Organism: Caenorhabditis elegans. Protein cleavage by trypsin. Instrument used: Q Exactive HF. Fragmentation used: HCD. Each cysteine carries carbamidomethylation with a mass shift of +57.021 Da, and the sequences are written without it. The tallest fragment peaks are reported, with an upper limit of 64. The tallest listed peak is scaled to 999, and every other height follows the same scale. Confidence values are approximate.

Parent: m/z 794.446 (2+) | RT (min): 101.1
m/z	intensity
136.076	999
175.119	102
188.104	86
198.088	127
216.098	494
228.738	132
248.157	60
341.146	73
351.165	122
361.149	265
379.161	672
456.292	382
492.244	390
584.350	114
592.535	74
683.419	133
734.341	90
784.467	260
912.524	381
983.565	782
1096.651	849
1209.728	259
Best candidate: NTYIIAQTVQPLAR
Match confidence: 99%
PTMs: none | Monoisotopic mass: 1586.8780 Da | Source protein: Single-stranded DNA-binding protein, mitochondrial (mtss-1, P34496) | Organism: Caenorhabditis elegans | Neutral mass: 1586.877 Da | Order not fixed by the main ion series: N1-T2, P11-A13
Identified fragments: imm Y (136.08), y1 (175.12), a2 (188.10), b2-H2O (198.09), b2 (216.10), a3 (351.17), b3-H2O (361.15), b3 (379.16), y4 (456.29), b4 (492.24), y5 (584.35), y6 (683.42), y7 (784.47), y8 (912.52), y9 (983.57), y10 (1096.65), y11 (1209.73)